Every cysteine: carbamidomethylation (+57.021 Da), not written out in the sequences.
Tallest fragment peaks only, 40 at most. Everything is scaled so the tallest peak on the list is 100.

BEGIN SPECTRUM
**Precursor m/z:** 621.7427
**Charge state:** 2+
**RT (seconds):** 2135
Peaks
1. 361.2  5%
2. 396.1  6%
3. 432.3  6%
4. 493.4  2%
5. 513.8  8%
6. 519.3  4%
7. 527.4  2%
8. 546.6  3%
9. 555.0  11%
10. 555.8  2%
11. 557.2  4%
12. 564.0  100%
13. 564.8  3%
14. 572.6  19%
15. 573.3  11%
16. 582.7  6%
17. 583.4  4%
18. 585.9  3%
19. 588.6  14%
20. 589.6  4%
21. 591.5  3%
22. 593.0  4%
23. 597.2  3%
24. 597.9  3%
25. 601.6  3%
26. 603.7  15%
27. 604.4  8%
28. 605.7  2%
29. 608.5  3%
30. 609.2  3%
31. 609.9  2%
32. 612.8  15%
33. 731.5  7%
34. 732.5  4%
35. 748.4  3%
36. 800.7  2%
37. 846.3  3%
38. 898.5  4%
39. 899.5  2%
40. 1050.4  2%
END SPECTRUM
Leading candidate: ESQS[+79.9663]PDSAWR, 98%
Modified residues: phosphorylation on S4; Monoisotopic mass: 1241.4714 Da; Precursor error: -0.4 ppm; Backbone bonds with an ion: 7 of 9; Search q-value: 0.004; Source protein: Sorbin and SH3 domain-containing protein 2 (Sorbs2, Q3UTJ2); Residues: 37-46; Species: Mus musculus; Precursor neutral mass: 1241.471 Da; Order not fixed by the main ion series: E1-S2, W9-R10
Ion assignments: 572.6: p-H3PO4^2, 612.8: p-H2O^2, 513.8: y_8^2, 731.5: y_6, 432.3: y_3, 361.2: y_2, 732.5: y_6 isotope, 898.5: y_7, 519.3: y_4, 609.2: b_5, 1050.4: b_9-H2O, 899.5: y_7 isotope

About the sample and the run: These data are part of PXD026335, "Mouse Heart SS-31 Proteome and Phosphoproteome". The sample under study is from Mus musculus. Hearts ground in liquid nitrogen, lysed in 8 M urea, reduced, alkylated and trypsin-digested, then desalted on tC18. Phosphopeptides enriched by Fe-IMAC; nanoLC C18 90 min gradient on an Orbitrap Velos, top-20 CID data-dependent acquisition. The sample: material: heart; extract: phosphopeptide enrichment (Fe-IMAC); method: LTQ Orbitrap Velos, CID ion trap MS/MS. Protease for the digest: trypsin. The peptide ions were fragmented by CID. Expect fragment mass errors of up to 0.5 m/z.